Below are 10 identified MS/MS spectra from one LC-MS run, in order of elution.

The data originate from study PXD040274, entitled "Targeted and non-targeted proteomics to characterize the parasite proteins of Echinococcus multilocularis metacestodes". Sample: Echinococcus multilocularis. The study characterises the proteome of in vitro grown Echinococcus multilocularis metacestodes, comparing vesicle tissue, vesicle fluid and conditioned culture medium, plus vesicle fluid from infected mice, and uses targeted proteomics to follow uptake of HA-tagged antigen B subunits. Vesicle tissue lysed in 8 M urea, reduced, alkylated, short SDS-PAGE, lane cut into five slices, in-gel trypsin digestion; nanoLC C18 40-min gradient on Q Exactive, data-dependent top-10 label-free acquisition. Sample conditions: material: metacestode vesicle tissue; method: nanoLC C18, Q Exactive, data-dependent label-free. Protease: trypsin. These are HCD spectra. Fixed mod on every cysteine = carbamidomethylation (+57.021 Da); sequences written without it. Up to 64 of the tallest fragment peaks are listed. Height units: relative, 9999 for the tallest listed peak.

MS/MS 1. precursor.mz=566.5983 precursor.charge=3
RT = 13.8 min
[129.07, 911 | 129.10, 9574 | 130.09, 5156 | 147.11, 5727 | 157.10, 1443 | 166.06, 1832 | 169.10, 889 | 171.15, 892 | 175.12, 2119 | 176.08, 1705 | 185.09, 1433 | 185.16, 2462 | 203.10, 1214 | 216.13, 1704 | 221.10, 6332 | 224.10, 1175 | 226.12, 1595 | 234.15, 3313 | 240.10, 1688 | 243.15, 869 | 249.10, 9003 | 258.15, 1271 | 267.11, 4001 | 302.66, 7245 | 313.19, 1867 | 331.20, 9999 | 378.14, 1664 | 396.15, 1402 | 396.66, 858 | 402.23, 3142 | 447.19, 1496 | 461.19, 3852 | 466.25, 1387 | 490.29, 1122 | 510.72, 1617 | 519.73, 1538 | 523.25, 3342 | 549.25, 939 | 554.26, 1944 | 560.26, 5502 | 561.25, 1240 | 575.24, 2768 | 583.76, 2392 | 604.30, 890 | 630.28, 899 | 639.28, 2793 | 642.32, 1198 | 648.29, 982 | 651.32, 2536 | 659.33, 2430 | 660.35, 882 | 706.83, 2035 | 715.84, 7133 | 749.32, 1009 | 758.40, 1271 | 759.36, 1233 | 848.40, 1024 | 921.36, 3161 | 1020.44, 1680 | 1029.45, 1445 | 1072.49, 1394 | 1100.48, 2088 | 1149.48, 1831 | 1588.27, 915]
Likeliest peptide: EHEEREEVEQAPSK at M+1
P(correct): 0.99
Calculated monoisotopic mass: 1695.7700 Da
What each peak is: 331.20 = y3; 129.10 = y1-H2O; 249.10 = b2-H2O; 715.84 = y12++; 147.11 = y1; 560.26 = precursor-H2O+++; 130.09 = y1-NH3; 267.11 = b2; 461.19 = b7-H2O++; 523.25 = y13+++; 234.15 = y2; 921.36 = b7-H2O; 402.23 = y4; 639.28 = b10-H2O++; 575.24 = b9-H2O++; 651.32 = y11++; 659.33 = y6; 706.83 = y12-H2O++; 313.19 = y3-H2O; 1149.48 = b9-H2O; 216.13 = y2-H2O; 1020.44 = b8-H2O; 378.14 = b3-H2O; 510.72 = b8-H2O++; 519.73 = b8++; 157.10 = y3-H2O++; 185.09 = PS internal; 396.15 = b3; 758.40 = y7; 642.32 = y6-NH3; 169.10 = AP internal; 396.66 = b6-H2O++

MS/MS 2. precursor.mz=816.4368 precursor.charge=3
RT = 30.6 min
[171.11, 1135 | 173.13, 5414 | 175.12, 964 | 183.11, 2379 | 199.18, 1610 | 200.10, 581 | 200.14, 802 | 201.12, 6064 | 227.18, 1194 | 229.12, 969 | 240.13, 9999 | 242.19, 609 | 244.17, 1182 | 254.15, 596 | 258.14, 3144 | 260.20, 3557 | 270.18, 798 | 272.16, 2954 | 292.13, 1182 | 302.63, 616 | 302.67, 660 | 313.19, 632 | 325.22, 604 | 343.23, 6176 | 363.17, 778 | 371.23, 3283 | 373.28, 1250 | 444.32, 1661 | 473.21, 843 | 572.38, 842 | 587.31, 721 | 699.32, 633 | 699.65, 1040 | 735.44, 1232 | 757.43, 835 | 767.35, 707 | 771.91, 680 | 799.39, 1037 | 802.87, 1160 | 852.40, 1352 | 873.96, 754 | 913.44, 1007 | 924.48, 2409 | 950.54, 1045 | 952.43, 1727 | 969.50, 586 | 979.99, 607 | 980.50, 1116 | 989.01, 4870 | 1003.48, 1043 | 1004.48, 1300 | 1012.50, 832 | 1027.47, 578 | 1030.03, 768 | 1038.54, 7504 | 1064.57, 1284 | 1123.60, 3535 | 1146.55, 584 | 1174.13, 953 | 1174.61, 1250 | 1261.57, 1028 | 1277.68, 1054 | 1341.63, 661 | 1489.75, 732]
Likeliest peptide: VTGIVETTRPDNVNSQYQAIIK at M+1
P(correct): 0.99
Calculated monoisotopic mass: 2445.2864 Da
What each peak is: 240.13 = b3-H2O; 1038.54 = y18++; 343.23 = a4; 201.12 = b2; 173.13 = a2; 989.01 = y17++; 260.20 = y2; 1123.60 = y20++; 371.23 = b4; 258.14 = b3; 272.16 = TGI internal; 924.48 = y16++; 183.11 = b2-H2O; 444.32 = y4; 199.18 = II-CO internal; 1064.57 = y9; 373.28 = y3; 735.44 = y6; 227.18 = II internal; 292.13 = QY internal; 171.11 = GI internal; 980.50 = y17-NH3++; 1277.68 = y11; 950.54 = y8; 229.12 = VE internal; 572.38 = y5; 270.18 = GIV internal; 363.17 = YQA internal; 1030.03 = y18-NH3++; 873.96 = y15++; 1489.75 = y13; 313.19 = QAI internal; 242.19 = y2-H2O; 979.99 = y17-H2O++; 254.15 = TGI-H2O internal; 200.10 = QA internal

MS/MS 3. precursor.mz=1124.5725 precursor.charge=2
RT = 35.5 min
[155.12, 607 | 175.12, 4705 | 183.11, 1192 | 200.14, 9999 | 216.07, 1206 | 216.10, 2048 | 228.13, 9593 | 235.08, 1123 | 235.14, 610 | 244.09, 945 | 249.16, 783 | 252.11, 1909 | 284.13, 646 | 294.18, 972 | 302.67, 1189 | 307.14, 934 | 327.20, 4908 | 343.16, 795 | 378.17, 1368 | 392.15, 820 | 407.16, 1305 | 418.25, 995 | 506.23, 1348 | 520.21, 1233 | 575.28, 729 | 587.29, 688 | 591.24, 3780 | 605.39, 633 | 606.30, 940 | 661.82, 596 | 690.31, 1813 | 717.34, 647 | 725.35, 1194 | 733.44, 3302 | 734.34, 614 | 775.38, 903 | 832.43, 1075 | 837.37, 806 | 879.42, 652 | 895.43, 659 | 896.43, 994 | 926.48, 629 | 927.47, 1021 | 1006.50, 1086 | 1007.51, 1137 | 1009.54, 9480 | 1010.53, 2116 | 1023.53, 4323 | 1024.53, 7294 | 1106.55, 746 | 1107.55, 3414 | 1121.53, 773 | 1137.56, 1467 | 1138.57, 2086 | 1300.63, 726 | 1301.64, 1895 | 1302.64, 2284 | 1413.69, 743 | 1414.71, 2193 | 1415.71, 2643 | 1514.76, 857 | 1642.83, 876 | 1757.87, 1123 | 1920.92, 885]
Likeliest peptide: NIVYDQVLYNPPSRYEFK at M+3
P(correct): 0.90
Calculated monoisotopic mass: 2244.1215 Da
What each peak is: 200.14 = a2; 228.13 = b2; 1024.53 = y8 iso1; 327.20 = b3; 1023.53 = y8; 1302.64 = b11-NH3; 1301.64 = b11-H2O; 1137.56 = y9; 506.23 = VYDQ internal; 407.16 = YDQ internal; 725.35 = y5-NH3; 1007.51 = y8-NH3 iso1; 1006.50 = y8-NH3; 832.43 = b7; 927.47 = y7 iso1; 294.18 = y2; 1642.83 = b14-NH3; 343.16 = DQV internal; 1413.69 = y11; 1300.63 = y10; 587.29 = b5-H2O; 926.48 = y7

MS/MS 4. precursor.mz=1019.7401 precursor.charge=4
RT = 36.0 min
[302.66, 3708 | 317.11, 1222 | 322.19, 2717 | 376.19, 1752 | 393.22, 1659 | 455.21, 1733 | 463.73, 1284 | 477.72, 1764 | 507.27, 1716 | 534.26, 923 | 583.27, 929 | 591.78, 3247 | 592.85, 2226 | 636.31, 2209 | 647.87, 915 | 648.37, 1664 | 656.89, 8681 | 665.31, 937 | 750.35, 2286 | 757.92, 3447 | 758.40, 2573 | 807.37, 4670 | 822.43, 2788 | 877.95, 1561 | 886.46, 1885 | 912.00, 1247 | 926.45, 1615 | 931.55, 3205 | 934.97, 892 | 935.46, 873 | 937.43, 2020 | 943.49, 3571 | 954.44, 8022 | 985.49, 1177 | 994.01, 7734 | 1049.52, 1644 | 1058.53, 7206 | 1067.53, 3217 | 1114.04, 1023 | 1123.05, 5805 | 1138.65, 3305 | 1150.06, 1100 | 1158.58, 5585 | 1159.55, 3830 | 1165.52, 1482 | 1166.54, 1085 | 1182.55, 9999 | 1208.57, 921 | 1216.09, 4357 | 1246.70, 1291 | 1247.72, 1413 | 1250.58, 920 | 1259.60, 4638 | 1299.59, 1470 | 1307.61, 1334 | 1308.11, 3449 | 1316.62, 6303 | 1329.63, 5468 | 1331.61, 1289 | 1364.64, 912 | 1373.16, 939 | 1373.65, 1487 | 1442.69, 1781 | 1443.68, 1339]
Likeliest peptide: AIHANENGFLDFINSDAEETNQESDQPRPPAQHIIR at M+2
P(correct): 0.99
Calculated monoisotopic mass: 4072.9263 Da
What each peak is: 1182.55 = b11; 656.89 = y11++; 954.44 = b9; 994.01 = y17++; 1058.53 = y18++; 1316.62 = y23++; 1123.05 = y19++; 1158.58 = y20++; 1329.63 = b12; 807.37 = b8; 1259.60 = y22++; 1216.09 = y21++; 943.49 = y16++; 1308.11 = y23-NH3++; 757.92 = y13++; 591.78 = b11++; 1067.53 = b10; 931.55 = y8; 822.43 = y14++; 322.19 = b3; 750.35 = b7; 592.85 = y10++; 636.31 = b6; 937.43 = b9-NH3; 886.46 = y15++; 1442.69 = b13; 477.72 = b9++; 376.19 = FLD internal; 507.27 = b5; 648.37 = y11-NH3++; 393.22 = b4; 1049.52 = b10-H2O; 926.45 = a9; 877.95 = y15-NH3++; 1165.52 = b11-NH3; 1307.61 = y23-H2O++; 317.11 = NSD internal; 985.49 = y17-NH3++; 1150.06 = y20-NH3++; 1114.04 = y19-H2O++; 1373.16 = y24++; 665.31 = b12++; 583.27 = b11-NH3++; 534.26 = b10++; 1250.58 = y22-H2O++; 1364.64 = y24-NH3++; 934.97 = y16-NH3++

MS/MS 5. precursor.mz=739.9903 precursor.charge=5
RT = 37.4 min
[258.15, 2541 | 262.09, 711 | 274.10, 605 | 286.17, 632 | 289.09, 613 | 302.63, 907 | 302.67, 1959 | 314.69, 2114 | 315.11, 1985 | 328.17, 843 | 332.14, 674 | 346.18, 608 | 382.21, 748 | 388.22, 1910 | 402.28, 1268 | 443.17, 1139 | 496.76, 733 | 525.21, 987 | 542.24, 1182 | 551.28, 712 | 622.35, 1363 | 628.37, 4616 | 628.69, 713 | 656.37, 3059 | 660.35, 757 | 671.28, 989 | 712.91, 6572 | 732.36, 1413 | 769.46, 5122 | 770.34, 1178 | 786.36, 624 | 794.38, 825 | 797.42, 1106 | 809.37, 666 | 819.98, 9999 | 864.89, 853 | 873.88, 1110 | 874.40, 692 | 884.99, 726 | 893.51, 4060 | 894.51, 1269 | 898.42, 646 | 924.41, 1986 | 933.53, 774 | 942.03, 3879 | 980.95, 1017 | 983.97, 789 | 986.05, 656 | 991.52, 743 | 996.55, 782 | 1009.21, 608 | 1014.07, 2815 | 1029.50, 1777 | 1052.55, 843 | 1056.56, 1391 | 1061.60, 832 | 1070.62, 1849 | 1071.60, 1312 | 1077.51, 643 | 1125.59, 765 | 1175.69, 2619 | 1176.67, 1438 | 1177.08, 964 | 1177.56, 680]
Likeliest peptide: GPCQVEVTCEGKPIIGSPFTILVRPTTEPEKVR at M+1
P(correct): 0.99
Calculated monoisotopic mass: 3693.9222 Da
What each peak is: 819.98 = y14++; 712.91 = y12++; 769.46 = y13++; 628.37 = y5; 893.51 = y15++; 942.03 = y16++; 656.37 = y11++; 1014.07 = y18++; 1175.69 = y21++; 258.15 = EK internal; 314.69 = y5++; 315.11 = b3; 1070.62 = y19++; 1056.56 = y9; 402.28 = y3; 542.24 = b5; 770.34 = b7; 443.17 = b4; 671.28 = b6; 525.21 = b5-NH3; 1061.60 = y19-H2O++; 933.53 = y16-NH3++; 884.99 = y15-NH3++; 262.09 = TC internal; 898.42 = b17-NH3++; 289.09 = CQ internal

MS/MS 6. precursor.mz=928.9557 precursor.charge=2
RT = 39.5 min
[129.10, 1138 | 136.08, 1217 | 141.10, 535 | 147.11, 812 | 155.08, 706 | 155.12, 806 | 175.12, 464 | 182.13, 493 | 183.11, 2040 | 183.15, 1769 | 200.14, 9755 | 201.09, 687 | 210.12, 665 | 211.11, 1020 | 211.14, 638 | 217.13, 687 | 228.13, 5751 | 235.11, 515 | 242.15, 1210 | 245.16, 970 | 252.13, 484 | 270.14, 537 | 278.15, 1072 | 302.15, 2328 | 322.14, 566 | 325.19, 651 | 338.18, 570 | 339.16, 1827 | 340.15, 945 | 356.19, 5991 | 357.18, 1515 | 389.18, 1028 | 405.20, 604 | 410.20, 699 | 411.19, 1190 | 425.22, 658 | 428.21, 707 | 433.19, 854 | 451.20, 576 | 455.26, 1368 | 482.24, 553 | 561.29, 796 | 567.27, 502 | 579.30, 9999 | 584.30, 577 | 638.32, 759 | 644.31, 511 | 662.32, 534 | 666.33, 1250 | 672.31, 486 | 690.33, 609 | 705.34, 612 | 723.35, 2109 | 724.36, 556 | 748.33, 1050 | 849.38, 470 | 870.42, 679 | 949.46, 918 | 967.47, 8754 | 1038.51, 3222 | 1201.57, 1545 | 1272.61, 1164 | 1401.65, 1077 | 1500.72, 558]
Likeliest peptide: NIQVEAYAPFGSPGFMK at M+1
P(correct): 0.99
Calculated monoisotopic mass: 1854.8975 Da
What each peak is: 579.30 = y5; 200.14 = a2; 967.47 = y9; 356.19 = b3; 228.13 = b2; 1038.51 = y10; 302.15 = PFG internal; 723.35 = y7; 339.16 = b3-NH3; 1201.57 = y11; 455.26 = b4; 666.33 = y6; 136.08 = imm. Y; 242.15 = IQ internal; 1272.61 = y12; 129.10 = y1-H2O; 1401.65 = y13; 278.15 = y2; 389.18 = PFGS internal; 211.11 = b2-NH3; 949.46 = y9-H2O; 433.19 = PGFM internal; 147.11 = y1; 638.32 = b6-NH3; 428.21 = QVEA internal; 155.08 = PG internal; 201.09 = EA internal; 870.42 = y8; 210.12 = b2-H2O; 425.22 = y3; 705.34 = y7-H2O; 584.30 = b5; 338.18 = b3-H2O; 1500.72 = y14; 482.24 = y4; 235.11 = AY internal; 567.27 = b5-NH3

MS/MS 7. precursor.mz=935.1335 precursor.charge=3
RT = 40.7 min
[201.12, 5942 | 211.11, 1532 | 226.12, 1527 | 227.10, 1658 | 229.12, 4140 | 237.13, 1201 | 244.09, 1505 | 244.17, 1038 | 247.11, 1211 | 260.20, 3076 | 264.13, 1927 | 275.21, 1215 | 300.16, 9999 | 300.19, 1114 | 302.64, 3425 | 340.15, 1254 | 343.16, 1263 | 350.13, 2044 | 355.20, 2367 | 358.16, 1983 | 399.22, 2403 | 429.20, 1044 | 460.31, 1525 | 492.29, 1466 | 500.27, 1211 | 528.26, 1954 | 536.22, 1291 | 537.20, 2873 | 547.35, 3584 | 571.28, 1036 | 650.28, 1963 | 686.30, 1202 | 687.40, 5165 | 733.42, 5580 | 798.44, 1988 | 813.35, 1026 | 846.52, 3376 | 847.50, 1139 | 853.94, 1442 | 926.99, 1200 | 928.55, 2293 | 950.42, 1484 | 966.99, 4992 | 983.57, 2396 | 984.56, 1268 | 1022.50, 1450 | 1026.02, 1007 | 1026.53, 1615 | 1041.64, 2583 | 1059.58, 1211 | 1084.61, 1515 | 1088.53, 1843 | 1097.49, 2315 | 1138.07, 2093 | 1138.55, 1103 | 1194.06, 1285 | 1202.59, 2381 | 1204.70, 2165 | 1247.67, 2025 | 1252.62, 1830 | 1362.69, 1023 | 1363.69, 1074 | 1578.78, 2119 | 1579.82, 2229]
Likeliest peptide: GIEVEVNEPEKSEDYTHLWSSILK at M+1
P(correct): 0.99
Calculated monoisotopic mass: 2801.3760 Da
What each peak is: 300.16 = b3; 201.12 = SI internal; 733.42 = y6; 966.99 = y16++; 229.12 = EV internal; 547.35 = y5; 846.52 = y7; 260.20 = y2; 399.22 = b4; 983.57 = y8; 1202.59 = y20++; 355.20 = PEK internal; 1578.78 = y13; 1138.07 = y19++; 1247.67 = y10; 358.16 = EVE internal; 528.26 = b5; 1088.53 = y18++; 227.10 = EP internal; 211.11 = EV-H2O internal; 460.31 = y4; 1084.61 = y9; 244.09 = NE internal; 492.29 = y8++; 1022.50 = y17-H2O++; 853.94 = y14++; 1194.06 = y20-NH3++; 343.16 = EVN internal; 340.15 = EVE-H2O internal; 500.27 = a5; 686.30 = PEKSED internal; 1363.69 = y11 iso1; 571.28 = PEKSE internal; 1362.69 = y11

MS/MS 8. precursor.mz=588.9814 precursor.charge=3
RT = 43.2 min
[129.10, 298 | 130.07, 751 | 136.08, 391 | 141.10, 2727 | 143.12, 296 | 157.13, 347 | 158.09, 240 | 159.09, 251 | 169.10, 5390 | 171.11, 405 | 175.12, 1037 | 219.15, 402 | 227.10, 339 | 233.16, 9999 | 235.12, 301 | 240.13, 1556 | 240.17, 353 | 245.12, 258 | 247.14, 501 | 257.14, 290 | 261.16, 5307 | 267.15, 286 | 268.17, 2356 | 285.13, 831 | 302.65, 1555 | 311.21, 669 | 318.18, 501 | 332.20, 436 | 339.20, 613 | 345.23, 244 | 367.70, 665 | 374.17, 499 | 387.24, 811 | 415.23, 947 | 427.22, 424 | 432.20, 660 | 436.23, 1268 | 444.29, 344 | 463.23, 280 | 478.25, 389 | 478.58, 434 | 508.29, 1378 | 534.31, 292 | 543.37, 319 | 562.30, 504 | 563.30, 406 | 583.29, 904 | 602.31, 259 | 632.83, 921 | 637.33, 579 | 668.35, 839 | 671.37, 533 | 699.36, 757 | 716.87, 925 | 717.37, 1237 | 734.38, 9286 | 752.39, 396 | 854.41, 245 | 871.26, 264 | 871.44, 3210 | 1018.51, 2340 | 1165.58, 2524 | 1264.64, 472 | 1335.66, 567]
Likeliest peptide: FLAPAVFFHPEFVSR at M+1
P(correct): 0.99
Calculated monoisotopic mass: 1762.9195 Da
What each peak is: 233.16 = a2; 734.38 = y6; 169.10 = AP internal; 261.16 = b2; 871.44 = y7; 141.10 = AP-CO internal; 1165.58 = y9; 268.17 = PAV internal; 1018.51 = y8; 240.13 = APA internal; 508.29 = y4; 436.23 = y7++; 717.37 = y12++ iso1; 175.12 = y1; 415.23 = PAVF internal; 716.87 = y12++; 632.83 = y10++; 583.29 = y9++; 668.35 = y11++; 285.13 = FH internal; 699.36 = PAVFFH internal; 367.70 = y6++; 432.20 = FFH internal; 339.20 = APAV internal; 637.33 = y5; 562.30 = PAVFF internal; 247.14 = VF internal; 318.18 = AVF internal; 374.17 = PEF internal; 1264.64 = y10; 332.20 = b3; 478.58 = y12+++ iso1; 427.22 = y7-H2O++; 171.11 = AV internal; 219.15 = VF-CO internal; 752.39 = y13++; 478.25 = y12+++; 227.10 = PE internal; 235.12 = HP internal; 143.12 = AV-CO internal; 257.14 = FH-CO internal; 245.12 = y2-NH3; 854.41 = y7-NH3; 158.09 = y1-NH3

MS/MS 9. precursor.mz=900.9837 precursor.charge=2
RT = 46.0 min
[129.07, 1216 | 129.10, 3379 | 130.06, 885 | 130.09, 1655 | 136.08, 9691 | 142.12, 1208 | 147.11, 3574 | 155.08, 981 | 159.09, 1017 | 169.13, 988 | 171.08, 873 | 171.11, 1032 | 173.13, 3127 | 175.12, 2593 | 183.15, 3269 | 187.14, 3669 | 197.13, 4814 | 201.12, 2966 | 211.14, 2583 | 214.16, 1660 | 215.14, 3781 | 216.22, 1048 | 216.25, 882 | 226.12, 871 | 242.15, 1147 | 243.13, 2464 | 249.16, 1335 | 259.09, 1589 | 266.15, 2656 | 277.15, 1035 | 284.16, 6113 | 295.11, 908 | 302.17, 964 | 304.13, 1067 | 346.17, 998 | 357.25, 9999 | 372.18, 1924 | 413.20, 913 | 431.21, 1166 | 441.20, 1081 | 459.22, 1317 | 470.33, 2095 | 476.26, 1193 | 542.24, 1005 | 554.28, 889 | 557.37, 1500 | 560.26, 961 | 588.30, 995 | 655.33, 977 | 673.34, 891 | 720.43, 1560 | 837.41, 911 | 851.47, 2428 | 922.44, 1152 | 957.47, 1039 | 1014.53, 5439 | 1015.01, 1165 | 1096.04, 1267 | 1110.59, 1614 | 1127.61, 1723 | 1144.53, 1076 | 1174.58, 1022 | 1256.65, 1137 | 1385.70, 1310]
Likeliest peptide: ITSLEEIYMYSLPIK at M+1
P(correct): 0.99
Calculated monoisotopic mass: 1798.9427 Da
What each peak is: 357.25 = y3; 136.08 = imm. Y; 284.16 = b3-H2O; 1014.53 = y8; 197.13 = b2-H2O; 215.14 = b2; 187.14 = a2; 147.11 = y1; 129.10 = y1-H2O; 183.15 = LP-CO internal; 173.13 = SL-CO internal; 201.12 = SL internal; 211.14 = LP internal; 243.13 = LE internal; 851.47 = y7; 470.33 = y4; 372.18 = LEE internal; 1127.61 = y9; 130.09 = y1-NH3; 1110.59 = y9-NH3; 259.09 = EE internal; 720.43 = y6; 557.37 = y5; 249.16 = IY-CO internal; 1385.70 = y11; 431.21 = TSLE internal; 1256.65 = y10; 277.15 = IY internal; 655.33 = b6-H2O; 302.17 = b3; 295.11 = YM internal; 673.34 = b6

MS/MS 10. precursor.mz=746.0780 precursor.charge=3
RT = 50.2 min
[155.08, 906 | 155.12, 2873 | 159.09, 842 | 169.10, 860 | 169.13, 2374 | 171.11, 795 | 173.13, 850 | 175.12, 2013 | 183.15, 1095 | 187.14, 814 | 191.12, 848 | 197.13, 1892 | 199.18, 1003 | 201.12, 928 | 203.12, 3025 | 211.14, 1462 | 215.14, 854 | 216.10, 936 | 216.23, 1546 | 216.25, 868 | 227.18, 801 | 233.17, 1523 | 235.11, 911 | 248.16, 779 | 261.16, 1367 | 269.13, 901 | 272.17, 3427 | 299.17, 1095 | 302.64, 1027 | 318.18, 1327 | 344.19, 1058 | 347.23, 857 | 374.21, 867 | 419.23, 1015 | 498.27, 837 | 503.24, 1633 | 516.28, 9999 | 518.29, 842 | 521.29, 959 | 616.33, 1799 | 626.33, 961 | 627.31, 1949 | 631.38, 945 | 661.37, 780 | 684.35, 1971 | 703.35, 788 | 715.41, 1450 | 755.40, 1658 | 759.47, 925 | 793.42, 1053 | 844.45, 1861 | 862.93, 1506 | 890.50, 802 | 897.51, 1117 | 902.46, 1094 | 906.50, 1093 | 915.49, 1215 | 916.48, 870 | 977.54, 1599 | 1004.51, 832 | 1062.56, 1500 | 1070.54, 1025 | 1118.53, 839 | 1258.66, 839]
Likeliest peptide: FLGLYAQLAPVFASLQPGNTK at M+1
P(correct): 0.99
Calculated monoisotopic mass: 2234.2099 Da
What each peak is: 516.28 = y5; 627.31 = y6-NH3; 844.45 = y8; 977.54 = b9; 233.17 = a2; 1062.56 = y10; 261.16 = b2; 318.18 = b3; 915.49 = y9; 906.50 = b8; 344.19 = y3-H2O; 793.42 = b7; 419.23 = y4; 626.33 = y6-H2O; 269.13 = PGN internal; 1258.66 = y12; 498.27 = y5-H2O; 248.16 = y2